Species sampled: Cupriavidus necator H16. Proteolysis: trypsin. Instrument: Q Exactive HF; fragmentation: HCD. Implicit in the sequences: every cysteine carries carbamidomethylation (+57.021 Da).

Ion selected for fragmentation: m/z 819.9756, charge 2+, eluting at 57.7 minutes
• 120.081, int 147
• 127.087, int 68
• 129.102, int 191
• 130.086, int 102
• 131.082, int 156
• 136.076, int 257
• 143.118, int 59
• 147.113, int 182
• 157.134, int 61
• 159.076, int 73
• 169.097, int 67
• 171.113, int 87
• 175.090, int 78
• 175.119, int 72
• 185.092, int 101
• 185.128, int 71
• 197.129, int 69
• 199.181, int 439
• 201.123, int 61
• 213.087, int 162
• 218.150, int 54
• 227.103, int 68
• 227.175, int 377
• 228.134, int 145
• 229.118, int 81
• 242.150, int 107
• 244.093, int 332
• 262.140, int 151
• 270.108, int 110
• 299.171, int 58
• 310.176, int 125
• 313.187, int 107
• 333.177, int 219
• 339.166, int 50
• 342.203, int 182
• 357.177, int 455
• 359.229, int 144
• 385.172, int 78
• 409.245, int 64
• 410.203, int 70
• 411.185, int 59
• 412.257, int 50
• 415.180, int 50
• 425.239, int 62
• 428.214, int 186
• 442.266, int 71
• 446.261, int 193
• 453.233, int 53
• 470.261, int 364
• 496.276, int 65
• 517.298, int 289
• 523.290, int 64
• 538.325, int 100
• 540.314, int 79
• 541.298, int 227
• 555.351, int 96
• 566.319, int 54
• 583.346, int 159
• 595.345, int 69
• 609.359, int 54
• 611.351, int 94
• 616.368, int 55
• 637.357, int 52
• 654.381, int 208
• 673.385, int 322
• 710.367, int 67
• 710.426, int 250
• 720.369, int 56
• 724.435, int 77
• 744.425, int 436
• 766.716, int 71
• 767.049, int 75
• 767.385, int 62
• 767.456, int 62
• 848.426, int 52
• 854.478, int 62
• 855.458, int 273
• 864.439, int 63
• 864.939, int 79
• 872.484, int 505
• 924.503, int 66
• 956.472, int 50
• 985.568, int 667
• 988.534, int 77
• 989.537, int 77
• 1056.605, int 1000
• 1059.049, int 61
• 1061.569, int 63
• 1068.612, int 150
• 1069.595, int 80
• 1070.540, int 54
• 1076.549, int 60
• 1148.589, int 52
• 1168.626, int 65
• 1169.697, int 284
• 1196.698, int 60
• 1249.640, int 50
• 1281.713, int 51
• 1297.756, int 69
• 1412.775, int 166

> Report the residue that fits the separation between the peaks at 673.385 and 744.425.
The two peaks differ by 71.040; this matches alanine (A), residue mass 71.037.

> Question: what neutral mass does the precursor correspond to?
1637.937 Da. Working: subtract the proton mass 1.00728 from the m/z, then multiply by 2.

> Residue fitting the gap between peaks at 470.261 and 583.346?
A gap of 113.085 fits leucine or isoleucine (L/I), residue mass 113.084.

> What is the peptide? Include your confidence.
LLDQLAIQAGVALADK
Confidence: firm

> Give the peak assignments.
- y11, 1056.605
- y10, 985.568
- y9, 872.484
- int. LDQ, 357.177
- a2, 199.181
- y8, 744.425
- b2, 227.175
- b4, 470.261
- int. DQ, 244.093
- y7, 673.385
- y5, 517.298
- y12, 1169.697
- y9-NH3, 855.458
- y3, 333.177
- b6, 654.381
- y4, 446.261
- y1-H2O, 129.102
- int. DQLA, 428.214
- y1, 147.113
- b3, 342.203
- y14, 1412.775
- b5, 583.346
- y2, 262.140
- int. AGV, 228.134
- int. QL, 242.150
- int. QLA, 313.187
- y1-NH3, 130.086
- a5, 555.351
- int. VA, 171.113
- int. LD, 229.118
- a4, 442.266
- int. LA, 185.128
- y13, 1297.756
- y9-H2O, 854.478
- int. LD-CO, 201.123
- int. LA-CO, 157.134
- int. VA-CO, 143.118
- int. AGVA, 299.171
- y6, 616.368
- b5-NH3, 566.319
- b4-NH3, 453.233
- b6-NH3, 637.357

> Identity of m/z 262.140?
What appears at m/z 262.140 is y2, namely the last 2 residues (DK), charge 1+.